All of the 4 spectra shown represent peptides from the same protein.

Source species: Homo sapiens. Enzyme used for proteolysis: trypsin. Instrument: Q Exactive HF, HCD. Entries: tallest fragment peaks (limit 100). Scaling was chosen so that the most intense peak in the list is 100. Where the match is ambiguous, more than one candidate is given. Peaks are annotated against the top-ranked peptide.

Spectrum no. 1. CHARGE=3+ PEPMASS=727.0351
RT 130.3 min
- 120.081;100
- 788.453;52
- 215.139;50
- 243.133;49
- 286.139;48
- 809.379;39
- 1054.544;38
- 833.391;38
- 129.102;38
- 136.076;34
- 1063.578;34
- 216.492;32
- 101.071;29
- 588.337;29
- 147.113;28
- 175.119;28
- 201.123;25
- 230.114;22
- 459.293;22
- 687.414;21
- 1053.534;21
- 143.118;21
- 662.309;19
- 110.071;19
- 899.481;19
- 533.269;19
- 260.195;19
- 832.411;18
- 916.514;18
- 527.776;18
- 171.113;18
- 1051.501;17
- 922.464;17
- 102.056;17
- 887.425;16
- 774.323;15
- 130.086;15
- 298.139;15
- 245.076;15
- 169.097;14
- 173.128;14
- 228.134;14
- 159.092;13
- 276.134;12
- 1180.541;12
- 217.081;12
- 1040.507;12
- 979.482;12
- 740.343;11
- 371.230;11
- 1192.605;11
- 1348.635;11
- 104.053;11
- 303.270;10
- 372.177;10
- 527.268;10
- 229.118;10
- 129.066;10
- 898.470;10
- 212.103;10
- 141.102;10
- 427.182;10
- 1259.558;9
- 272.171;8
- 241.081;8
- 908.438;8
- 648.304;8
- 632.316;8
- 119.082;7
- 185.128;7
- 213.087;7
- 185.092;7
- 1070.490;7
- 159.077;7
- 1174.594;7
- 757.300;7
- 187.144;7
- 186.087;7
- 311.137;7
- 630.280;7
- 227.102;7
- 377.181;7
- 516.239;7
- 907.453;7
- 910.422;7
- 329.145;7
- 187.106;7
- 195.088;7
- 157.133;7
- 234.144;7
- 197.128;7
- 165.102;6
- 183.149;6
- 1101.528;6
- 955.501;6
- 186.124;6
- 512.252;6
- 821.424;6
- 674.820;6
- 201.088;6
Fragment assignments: y(1) (147.113), y(2) (260.195), y(4) (459.293), y(5) (588.337), y(6) (687.414), y(7) (788.453), y(8) (916.514), y(9) (1063.578), b(2) (243.133), b(3) (372.177), b(7) (774.323), b(8) (887.425), y(1)-H2O (129.102), y(1)-NH3 (130.086), y(3)-NH3 (371.230), y(8)-NH3 (899.481), y(10)-NH3 (1174.594), b(7)-NH3 (757.300), a(2) (215.139), EAQ-H2O internal (311.137), EAQ internal (329.145), TQF internal (377.181), immonium Q (101.071), immonium E (102.056), immonium F (120.081)
Peptide matches:
1) LEESSNNLTQFQTVEAQLK: confident, 99%
Probable co-eluting peptide: GHPDLQGQPAEEIFESVGDR, charge 3, m/z 727.68; its peaks: y(1) (175.119), b(2) (195.088), y(5) (533.269), y(6) (662.309), y(7) (809.379), b(8) (833.391), y(8) (922.464), y(9) (1051.501), y(12) (1348.635)

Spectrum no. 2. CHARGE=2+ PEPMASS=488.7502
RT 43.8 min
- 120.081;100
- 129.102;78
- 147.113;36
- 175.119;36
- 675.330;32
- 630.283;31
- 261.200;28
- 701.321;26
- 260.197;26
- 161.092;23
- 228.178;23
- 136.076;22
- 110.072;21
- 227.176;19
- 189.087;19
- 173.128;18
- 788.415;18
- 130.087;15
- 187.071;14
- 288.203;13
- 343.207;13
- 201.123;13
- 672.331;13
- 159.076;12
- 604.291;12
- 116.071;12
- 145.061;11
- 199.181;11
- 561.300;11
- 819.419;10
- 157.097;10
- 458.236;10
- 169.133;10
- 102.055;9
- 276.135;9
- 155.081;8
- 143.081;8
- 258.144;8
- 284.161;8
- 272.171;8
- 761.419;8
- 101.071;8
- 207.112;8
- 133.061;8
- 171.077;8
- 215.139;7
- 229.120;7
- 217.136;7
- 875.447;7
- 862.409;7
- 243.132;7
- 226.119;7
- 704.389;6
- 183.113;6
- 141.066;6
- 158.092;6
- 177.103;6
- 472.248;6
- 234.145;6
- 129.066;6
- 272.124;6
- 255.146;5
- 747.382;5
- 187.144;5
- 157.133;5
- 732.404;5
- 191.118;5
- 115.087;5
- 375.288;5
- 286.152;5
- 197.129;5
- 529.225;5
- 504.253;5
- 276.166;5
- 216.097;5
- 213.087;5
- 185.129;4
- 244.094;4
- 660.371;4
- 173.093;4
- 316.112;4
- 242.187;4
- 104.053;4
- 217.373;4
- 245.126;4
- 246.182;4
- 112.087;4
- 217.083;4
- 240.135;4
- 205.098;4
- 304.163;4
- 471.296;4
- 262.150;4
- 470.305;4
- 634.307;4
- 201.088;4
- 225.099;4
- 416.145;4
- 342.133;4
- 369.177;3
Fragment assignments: y(1) (147.113), y(2) (260.197), y(5) (604.291), y(6) (675.330), y(7) (788.415), y(8) (875.447), b(2) (189.087), y(1)-H2O (129.102), y(1)-NH3 (130.087), y(2)-H2O (242.187), b(2)-H2O (171.077), b(3)-H2O (284.161), a(2) (161.092)
Peptide matches:
1) TSLADDNLK: confident, 99%

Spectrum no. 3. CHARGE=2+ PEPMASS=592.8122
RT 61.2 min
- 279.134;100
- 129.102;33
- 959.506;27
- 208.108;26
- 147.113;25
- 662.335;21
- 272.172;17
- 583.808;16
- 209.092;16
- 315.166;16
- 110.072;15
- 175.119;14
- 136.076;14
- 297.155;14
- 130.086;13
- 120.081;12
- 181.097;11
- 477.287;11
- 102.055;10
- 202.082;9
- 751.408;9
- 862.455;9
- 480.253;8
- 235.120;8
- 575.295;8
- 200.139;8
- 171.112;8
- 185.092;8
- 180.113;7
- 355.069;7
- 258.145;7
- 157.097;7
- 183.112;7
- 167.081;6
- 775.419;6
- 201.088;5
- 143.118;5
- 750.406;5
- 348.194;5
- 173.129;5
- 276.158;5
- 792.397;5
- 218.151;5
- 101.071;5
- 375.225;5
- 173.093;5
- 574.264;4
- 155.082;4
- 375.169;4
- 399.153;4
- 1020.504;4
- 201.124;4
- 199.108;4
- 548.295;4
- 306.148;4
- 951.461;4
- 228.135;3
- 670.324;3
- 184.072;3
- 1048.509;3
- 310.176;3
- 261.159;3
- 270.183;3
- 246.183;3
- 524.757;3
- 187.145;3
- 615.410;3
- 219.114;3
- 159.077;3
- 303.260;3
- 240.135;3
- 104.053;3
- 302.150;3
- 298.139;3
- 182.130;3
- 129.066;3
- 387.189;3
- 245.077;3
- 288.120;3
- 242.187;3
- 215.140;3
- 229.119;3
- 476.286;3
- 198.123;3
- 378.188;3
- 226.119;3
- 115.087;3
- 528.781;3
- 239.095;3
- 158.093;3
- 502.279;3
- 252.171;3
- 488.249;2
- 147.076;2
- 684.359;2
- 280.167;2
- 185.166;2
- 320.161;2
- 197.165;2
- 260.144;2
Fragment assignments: y(1) (147.113), y(2) (276.158), y(3) (375.225), y(5) (575.295), y(6) (662.335), y(7) (775.419), y(8) (862.455), y(9) (959.506), y(9)++ (480.253), y(10)++ (528.781), b(2) (226.119), y(1)-H2O (129.102), y(1)-NH3 (130.086), y(2)-H2O (258.145), b(2)-H2O (208.108), b(2)-NH3 (209.092), b(3)-NH3 (306.148), b(8)-H2O (792.397), b(10)-H2O (1020.504), a(1) (101.071), a(2) (198.123), parent-H2O++ (583.808), SAE internal (288.120), SAEV internal (387.189), immonium E (102.055)
Peptide matches:
1) QPPSISAEVEK: confident, 99%

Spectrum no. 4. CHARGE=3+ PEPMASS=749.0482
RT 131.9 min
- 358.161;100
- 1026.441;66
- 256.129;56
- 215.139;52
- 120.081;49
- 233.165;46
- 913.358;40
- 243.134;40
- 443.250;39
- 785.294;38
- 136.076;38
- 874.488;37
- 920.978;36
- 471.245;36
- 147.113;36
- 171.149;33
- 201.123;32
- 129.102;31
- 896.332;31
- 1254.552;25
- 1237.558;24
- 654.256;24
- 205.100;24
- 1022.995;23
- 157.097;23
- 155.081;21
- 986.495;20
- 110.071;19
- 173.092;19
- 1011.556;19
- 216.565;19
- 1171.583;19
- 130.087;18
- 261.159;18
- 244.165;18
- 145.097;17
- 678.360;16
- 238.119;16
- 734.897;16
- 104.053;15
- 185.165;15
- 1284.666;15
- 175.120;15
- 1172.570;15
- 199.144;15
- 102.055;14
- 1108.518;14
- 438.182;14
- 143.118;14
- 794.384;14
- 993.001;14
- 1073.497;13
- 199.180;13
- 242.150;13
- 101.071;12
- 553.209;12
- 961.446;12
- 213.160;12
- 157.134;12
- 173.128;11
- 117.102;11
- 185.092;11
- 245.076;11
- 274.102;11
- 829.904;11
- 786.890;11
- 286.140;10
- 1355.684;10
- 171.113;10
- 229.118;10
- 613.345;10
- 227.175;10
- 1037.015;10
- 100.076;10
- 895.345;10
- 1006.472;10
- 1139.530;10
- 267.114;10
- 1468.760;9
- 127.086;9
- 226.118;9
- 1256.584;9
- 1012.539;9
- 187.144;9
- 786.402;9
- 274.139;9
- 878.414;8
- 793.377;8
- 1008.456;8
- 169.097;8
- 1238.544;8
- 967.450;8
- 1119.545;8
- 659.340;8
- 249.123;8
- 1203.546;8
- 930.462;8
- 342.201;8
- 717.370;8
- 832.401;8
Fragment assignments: y(1) (147.113), y(8) (874.488), y(9) (1011.556), y(10) (1171.583), y(11) (1284.666), y(12) (1355.684), y(12)++ (678.360), y(13) (1468.760), y(13)++ (734.897), y(17)++ (920.978), y(18)++ (986.495), y(19)++ (1037.015), b(2) (173.092), b(3) (274.139), y(1)-H2O (129.102), y(1)-NH3 (130.087), b(2)-H2O (155.081), b(3)-H2O (256.129), a(2) (145.097), GDT internal (274.102), immonium M (104.053), immonium H (110.071)
Peptide matches:
1) ATTMGDTVLAIC(cam)HPDSITTIK: confident, 99%
Probable co-eluting peptide: LEDIIQMTDC(cam)MK, charge 2, m/z 748.85; its peaks: b(2) (243.134), b(3) (358.161), y(3) (438.182), b(4) (471.245), y(4) (553.209), y(5) (654.256), y(6) (785.294), y(7) (913.358), y(8) (1026.441), y(9) (1139.530), y(10) (1254.552)

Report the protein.
Dystonin (DST, Q03001).